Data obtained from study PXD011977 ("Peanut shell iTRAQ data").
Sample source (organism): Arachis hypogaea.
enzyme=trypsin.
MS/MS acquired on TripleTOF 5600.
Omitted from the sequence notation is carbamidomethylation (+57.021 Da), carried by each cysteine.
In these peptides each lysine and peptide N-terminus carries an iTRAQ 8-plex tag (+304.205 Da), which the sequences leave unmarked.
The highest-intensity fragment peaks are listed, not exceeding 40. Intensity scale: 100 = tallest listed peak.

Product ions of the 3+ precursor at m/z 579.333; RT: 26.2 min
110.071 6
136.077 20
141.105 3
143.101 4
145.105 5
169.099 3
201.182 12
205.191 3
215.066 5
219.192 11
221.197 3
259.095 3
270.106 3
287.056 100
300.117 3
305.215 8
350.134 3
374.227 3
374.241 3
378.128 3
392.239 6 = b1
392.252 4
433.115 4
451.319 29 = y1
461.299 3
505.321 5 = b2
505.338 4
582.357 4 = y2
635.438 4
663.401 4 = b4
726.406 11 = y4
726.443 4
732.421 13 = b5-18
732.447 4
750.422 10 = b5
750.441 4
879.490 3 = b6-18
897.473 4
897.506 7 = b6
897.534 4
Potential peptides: {"SITGSFIGSMK": "99%"}
Modified residues: only the fixed ones | Molecular formula: C63[13C]14H130N18[15N]2O22S | Backbone bonds with an ion: 8 of 10 | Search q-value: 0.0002 | Neutral mass: 1734.977 Da